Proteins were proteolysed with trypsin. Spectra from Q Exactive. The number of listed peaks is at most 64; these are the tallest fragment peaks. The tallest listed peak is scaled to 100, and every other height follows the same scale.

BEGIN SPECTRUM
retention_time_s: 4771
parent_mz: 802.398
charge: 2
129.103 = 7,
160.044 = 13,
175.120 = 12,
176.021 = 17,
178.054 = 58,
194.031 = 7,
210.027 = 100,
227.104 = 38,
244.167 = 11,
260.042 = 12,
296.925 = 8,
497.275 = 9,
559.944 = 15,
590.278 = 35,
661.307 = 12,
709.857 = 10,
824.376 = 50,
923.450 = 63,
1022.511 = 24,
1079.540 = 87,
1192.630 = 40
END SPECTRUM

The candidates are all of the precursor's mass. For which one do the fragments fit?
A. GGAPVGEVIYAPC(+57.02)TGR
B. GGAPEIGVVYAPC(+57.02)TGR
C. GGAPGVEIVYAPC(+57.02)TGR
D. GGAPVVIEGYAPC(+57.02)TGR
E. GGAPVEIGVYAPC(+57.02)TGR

It is B, GGAPEIGVVYAPC(+57.02)TGR. Matches among the b and y ions: 5 for A, 9 for B, 6 for C, 5 for D and 6 for E.

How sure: firm
Ion assignments:
- 175.120: y1
- 227.104: int(PE)
- 590.278: y5
- 661.307: y6
- 709.857: y13^2+
- 824.376: y7
- 923.450: y8
- 1022.511: y9
- 1079.540: y10
- 1192.630: y11